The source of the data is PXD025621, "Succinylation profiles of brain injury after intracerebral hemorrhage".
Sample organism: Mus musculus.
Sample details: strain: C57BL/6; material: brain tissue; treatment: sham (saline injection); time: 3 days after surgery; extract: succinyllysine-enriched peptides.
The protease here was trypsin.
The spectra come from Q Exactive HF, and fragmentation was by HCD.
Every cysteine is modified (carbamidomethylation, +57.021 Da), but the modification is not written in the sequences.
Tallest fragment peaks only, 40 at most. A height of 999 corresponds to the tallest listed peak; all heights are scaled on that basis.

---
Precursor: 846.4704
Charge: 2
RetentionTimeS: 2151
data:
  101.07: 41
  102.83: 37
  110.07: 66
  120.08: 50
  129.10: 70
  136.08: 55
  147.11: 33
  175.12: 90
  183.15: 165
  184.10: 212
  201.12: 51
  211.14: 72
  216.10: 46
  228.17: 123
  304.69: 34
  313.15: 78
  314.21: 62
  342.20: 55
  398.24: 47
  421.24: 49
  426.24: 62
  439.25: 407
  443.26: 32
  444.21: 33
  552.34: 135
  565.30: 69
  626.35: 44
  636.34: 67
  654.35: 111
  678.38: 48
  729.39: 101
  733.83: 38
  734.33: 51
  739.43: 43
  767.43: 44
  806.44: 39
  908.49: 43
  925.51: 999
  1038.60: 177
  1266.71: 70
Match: SGAPIK(succ)IPVGPETLGR [weak, 40%]
Identified fragments: y9 925.51, int. PIK(succ) 439.25, y10 1038.60, int. PI-CO 183.15, int. PIK(succ)I 552.34, b6 654.35, y7 729.39, y1 175.12, b4 313.15, int. PI 211.14, y11 1266.71, b6-H2O 636.34, int. IK(succ)-CO 314.21, b5 426.24, int. IK(succ) 342.20, a5 398.24, b3 216.10, b7 767.43, a6 626.35, a7 739.43, y9-NH3 908.49